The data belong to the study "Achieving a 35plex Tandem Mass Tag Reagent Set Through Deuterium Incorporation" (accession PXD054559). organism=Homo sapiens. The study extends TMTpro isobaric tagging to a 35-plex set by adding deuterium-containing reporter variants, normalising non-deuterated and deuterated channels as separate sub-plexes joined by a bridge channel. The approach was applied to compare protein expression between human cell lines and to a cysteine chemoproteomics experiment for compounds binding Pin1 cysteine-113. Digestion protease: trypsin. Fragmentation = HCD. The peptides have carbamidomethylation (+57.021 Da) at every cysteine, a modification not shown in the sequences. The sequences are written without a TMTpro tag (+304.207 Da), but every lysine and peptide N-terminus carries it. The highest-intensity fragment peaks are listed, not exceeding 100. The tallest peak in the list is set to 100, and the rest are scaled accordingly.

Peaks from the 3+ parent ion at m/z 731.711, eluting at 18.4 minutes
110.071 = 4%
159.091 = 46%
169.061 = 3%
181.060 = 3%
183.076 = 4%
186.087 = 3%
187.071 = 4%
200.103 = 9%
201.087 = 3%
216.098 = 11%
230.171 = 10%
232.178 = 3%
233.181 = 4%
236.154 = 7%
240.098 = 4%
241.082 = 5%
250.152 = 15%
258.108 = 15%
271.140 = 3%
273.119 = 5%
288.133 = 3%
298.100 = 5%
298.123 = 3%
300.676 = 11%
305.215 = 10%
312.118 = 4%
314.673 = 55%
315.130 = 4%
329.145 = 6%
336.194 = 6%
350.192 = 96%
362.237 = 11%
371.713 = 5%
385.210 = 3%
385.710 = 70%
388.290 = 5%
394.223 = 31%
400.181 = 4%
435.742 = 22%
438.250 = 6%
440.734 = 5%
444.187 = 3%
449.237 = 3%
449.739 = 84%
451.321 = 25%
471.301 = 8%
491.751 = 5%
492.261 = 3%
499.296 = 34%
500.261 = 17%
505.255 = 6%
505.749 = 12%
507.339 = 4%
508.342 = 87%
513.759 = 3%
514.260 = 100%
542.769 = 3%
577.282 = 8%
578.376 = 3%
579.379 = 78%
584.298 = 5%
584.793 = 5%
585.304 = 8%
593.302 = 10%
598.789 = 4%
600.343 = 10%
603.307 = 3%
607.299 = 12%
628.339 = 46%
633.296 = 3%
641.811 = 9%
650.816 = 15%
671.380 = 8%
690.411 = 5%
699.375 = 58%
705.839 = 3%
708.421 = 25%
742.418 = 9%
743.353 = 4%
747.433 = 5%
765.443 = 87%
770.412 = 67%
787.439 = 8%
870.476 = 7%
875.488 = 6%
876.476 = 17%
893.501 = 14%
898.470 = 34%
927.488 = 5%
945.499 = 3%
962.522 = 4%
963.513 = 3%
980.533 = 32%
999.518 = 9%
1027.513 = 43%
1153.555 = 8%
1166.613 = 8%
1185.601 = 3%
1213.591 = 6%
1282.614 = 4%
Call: GHEAAQEWSQGEAGK (0.99)
Modified residues: only the fixed ones; Matched intensity: 86%; Bonds covered: 14 of 14; From protein: Speckle targeted PIP5K1A-regulated poly(A) polymerase (TUT1, Q9H6E5); Residues: 742-756; Precursor neutral mass: 2192.111 Da
Annotation: {"451.321": "y1", "508.342": "y2", "579.379": "y3", "708.421": "y4", "765.443": "y5", "893.501": "y6", "980.533": "y7", "1166.613": "y8", "362.237": "b1", "499.296": "b2", "250.152": "b2++", "628.339": "b3", "314.673": "b3++", "699.375": "b4", "350.192": "b4++", "770.412": "b5", "385.710": "b5++", "898.470": "b6", "449.739": "b6++", "1027.513": "b7", "514.260": "b7++", "1213.591": "b8", "607.299": "b8++", "650.816": "b9++", "743.353": "b11++", "690.411": "y4-H2O", "747.433": "y5-H2O", "875.488": "y6-H2O", "876.476": "y6-NH3", "438.250": "y6-H2O++", "962.522": "y7-H2O", "963.513": "y7-NH3", "440.734": "b6-H2O++", "505.255": "b7-H2O++", "505.749": "b7-NH3++", "598.789": "b8-NH3++", "1282.614": "b9-H2O", "641.811": "b9-H2O++", "705.839": "b10-H2O++", "471.301": "a2", "600.343": "a3", "671.380": "a4", "742.418": "a5", "870.476": "a6", "999.518": "a7", "1185.601": "a8", "169.061": "int(GE-H2O)", "183.076": "int(EA-H2O)", "186.087": "int(QG)", "187.071": "int(GE)", "200.103": "int(AQ)", "201.087": "int(EA)", "216.098": "int(SQ)", "240.098": "int(QE-H2O)", "258.108": "int(QE)", "271.140": "int(AAQ)", "273.119": "int(SQG)", "315.130": "int(QGE)", "329.145": "int(AQE)", "400.181": "int(EAAQ)", "444.187": "int(QEW)", "110.071": "H immonium", "159.091": "W immonium", "305.215": "cleaved tag"}